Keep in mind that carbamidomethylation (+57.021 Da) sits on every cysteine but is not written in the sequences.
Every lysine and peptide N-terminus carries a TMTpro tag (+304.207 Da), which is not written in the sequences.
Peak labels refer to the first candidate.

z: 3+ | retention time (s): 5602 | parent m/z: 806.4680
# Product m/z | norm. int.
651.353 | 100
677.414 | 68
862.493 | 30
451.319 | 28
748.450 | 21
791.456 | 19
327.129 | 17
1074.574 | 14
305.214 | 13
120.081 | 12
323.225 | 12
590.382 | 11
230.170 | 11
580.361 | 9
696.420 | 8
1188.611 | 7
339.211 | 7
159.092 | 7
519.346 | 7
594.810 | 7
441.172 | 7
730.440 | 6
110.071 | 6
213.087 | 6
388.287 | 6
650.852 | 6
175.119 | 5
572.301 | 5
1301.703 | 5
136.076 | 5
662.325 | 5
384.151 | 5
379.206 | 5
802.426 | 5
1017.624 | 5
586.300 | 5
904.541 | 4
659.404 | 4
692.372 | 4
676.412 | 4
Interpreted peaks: 451.32: y1 +K; 580.36: y2 +E; 339.21: y3^2 +P; 791.46: y4 +N; 904.54: y5 +L; 1017.62: y6 +L; 519.35: b2 +TL; 590.38: b3 +A; 677.41: b4 +S; 748.45: b5 +A; 862.49: b7 +GG; 1074.57: b9 +PD; 1188.61: b10 +N; 1301.70: b11 +L; 659.40: b4-H2O; 730.44: b5-H2O; 213.09: internal PD; 327.13: internal PDN; 384.15: internal GPDN; 305.21: cleaved tag
Top candidate: TLASAGGPDNLVLLNPEK
Probability: 99%
Chemical formula: C95[13C]14H183N23[15N]4O33
Share of listed intensity explained: 56%
Protein match: Alpha-adducin (ADD1, P35611)
Precursor neutral mass: 2416.382 Da
Order not shown by the fragments: T1-L2, P8-D9

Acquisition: The sample analysed here came from Homo sapiens. Enzyme: trypsin. How were the spectra acquired? On Orbitrap Exploris 480, using HCD.